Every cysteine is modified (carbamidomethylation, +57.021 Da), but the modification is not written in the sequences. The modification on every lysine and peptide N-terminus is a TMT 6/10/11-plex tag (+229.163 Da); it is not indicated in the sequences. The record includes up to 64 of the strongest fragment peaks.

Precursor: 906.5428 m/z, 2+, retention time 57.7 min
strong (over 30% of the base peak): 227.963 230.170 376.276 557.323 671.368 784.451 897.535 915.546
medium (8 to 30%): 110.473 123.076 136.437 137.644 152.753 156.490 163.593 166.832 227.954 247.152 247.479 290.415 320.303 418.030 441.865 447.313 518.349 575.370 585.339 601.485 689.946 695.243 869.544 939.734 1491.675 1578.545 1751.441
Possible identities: {"GAAQNIIPAATGAAK": "99%"}
Modifications: only the fixed ones
Formula: C74[13C]8H140N20[15N]2O23
Share of listed intensity explained: 51%
Cleavages seen: 8 of 14
Protein's organism: Drosophila melanogaster
Neutral mass: 1811.071 Da
Peaks accounted for:
whole tag	230.17
y1	376.28
y2	447.31
y3	518.35
b4	557.32
y4	575.37
b5	671.37
b6	784.45
a7	869.54
b7	897.54
y8	915.55

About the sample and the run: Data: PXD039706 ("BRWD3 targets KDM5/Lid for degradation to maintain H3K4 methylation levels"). Source species: Drosophila melanogaster. Sample conditions: material: embryos; time: 18-24 h after egg laying; extract: anti-HA immunoprecipitation; mixed conditions: BRWD3-HA IP and Oregon-R control IP, 3 replicates each. Digestion was done with trypsin. For these measurements the instrument was Orbitrap Fusion and fragmentation was done by HCD.